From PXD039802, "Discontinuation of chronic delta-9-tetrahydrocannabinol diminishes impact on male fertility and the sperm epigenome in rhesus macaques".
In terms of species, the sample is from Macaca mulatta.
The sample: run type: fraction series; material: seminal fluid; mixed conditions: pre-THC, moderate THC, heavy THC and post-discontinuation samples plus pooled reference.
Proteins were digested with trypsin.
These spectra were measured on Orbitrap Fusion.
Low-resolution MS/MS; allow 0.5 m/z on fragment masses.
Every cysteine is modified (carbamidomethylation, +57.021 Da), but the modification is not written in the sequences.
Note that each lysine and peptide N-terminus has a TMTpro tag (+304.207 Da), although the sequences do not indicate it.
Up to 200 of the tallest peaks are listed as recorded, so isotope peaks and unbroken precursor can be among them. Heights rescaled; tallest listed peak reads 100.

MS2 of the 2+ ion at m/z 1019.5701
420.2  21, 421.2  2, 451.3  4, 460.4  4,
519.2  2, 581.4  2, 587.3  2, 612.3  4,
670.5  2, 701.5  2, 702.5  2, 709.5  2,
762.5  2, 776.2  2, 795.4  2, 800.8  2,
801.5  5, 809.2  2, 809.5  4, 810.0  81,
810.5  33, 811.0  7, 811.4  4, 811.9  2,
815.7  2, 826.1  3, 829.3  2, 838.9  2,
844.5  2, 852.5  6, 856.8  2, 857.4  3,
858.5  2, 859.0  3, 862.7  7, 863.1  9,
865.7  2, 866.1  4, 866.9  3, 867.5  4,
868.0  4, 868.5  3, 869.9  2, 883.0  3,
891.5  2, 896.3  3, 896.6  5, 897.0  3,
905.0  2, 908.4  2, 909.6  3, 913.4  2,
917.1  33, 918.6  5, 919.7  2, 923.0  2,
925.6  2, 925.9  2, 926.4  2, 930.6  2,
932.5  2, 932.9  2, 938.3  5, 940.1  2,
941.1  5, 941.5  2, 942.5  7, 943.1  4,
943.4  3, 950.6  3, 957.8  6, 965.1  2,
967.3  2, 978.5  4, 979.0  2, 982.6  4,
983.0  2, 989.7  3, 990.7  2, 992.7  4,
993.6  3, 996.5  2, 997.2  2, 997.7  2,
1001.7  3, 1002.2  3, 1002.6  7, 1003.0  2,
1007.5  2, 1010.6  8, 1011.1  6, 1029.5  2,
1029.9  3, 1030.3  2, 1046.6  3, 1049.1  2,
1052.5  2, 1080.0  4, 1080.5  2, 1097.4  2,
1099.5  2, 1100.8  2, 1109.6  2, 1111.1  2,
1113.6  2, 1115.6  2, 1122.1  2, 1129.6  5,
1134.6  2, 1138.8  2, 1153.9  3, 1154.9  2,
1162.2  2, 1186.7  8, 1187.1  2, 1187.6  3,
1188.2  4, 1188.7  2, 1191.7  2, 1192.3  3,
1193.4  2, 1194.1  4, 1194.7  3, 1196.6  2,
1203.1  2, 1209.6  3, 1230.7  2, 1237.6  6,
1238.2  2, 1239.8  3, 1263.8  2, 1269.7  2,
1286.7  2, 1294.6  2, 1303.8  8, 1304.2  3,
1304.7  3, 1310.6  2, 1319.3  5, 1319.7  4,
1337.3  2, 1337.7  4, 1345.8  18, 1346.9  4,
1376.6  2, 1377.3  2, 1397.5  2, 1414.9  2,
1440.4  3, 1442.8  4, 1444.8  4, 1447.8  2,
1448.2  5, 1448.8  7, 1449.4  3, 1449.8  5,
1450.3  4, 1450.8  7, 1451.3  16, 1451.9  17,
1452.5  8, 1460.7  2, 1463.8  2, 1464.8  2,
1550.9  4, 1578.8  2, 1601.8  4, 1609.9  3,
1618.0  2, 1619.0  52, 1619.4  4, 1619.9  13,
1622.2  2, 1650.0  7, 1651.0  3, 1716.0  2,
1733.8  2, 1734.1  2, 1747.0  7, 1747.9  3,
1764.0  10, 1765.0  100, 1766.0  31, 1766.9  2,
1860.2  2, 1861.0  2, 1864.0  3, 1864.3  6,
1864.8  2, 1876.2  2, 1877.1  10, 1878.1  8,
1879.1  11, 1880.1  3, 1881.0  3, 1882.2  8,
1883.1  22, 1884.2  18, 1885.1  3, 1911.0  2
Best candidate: N[Deamidated]KGHYQNVVDVR
Confidence: 0.99
Lower-ranked matches: none
Elemental formula: C77[13C]14H146N22[15N]4O26
Calculated monoisotopic mass: 2037.1253 Da
Precursor mass error: +0.2 ppm
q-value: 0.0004
Measured neutral mass: 2037.126 Da
Annotated peaks: 1765.0 = b10, 810.0 = y11^2, 1619.0 = y11, 1766.0 = b10+i, 420.2 = b1, 1451.9 = b7, 1010.6 = precursor-H2O^2, 1186.7 = y10, 1747.0 = b10-H2O, 1650.0 = b9, 852.5 = b2, 1129.6 = y9, 1337.7 = b6, 1550.9 = b8, 1651.0 = b9+i, 1046.6 = b4, 909.6 = b3, 701.5 = y6, 421.2 = b1+i